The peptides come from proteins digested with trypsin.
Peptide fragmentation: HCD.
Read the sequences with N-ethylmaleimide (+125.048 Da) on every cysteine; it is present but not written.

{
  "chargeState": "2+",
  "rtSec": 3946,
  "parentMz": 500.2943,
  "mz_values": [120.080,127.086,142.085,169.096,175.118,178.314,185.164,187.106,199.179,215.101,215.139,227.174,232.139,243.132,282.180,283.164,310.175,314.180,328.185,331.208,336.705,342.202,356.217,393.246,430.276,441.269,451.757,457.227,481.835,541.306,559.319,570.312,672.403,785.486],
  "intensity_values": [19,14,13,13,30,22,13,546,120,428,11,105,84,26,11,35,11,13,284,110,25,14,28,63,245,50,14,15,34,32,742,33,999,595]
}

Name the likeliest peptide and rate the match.
  DVILEVVGR 99%

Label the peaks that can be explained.
175.118 -> y(1); 187.106 -> a(2); 199.179 -> IL-CO internal; 215.101 -> b(2); 215.139 -> LE-CO internal; 227.174 -> IL internal; 232.139 -> y(2); 243.132 -> LE internal; 310.175 -> b(3)-H2O; 314.180 -> y(3)-NH3; 328.185 -> b(3); 331.208 -> y(3); 336.705 -> y(6)++; 342.202 -> LEV internal; 356.217 -> ILE internal; 393.246 -> y(7)++; 430.276 -> y(4); 441.269 -> b(4); 541.306 -> y(5)-H2O; 559.319 -> y(5); 570.312 -> b(5); 672.403 -> y(6); 785.486 -> y(7)